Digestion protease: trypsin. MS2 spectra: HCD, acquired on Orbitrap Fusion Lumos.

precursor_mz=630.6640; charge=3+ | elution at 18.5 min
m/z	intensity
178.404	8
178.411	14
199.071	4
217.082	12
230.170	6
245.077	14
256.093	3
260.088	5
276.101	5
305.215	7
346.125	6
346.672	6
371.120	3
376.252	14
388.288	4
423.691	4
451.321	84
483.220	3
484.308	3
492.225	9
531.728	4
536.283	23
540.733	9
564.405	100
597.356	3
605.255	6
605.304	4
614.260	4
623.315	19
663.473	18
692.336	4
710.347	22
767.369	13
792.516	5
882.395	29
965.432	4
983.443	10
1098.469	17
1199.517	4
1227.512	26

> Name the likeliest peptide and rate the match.
[+304.2071]-AC[+57.0215]SSGDTDEVLK[+304.2071] (0.99)

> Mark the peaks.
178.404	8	unassigned
178.411	14	unassigned
199.071	4	internal-DT-H2O
217.082	12	internal-DT
230.170	6	unassigned
245.077	14	internal-DE
256.093	3	unassigned
260.088	5	internal-SGD
276.101	5	unassigned
305.215	7	whole tag
346.125	6	internal-TDE
346.672	6	unassigned
371.120	3	unassigned
376.252	14	b1
388.288	4	unassigned
423.691	4	unassigned
451.321	84	y1
483.220	3	unassigned
484.308	3	unassigned
492.225	9	unassigned
531.728	4	unassigned
536.283	23	b2
540.733	9	unassigned
564.405	100	y2
597.356	3	unassigned
605.255	6	unassigned
605.304	4	b3-H2O
614.260	4	unassigned
623.315	19	b3
663.473	18	y3
692.336	4	b4-H2O
710.347	22	b4
767.369	13	b5
792.516	5	y4
882.395	29	b6
965.432	4	b7-H2O
983.443	10	b7
1098.469	17	b8
1199.517	4	a9
1227.512	26	b9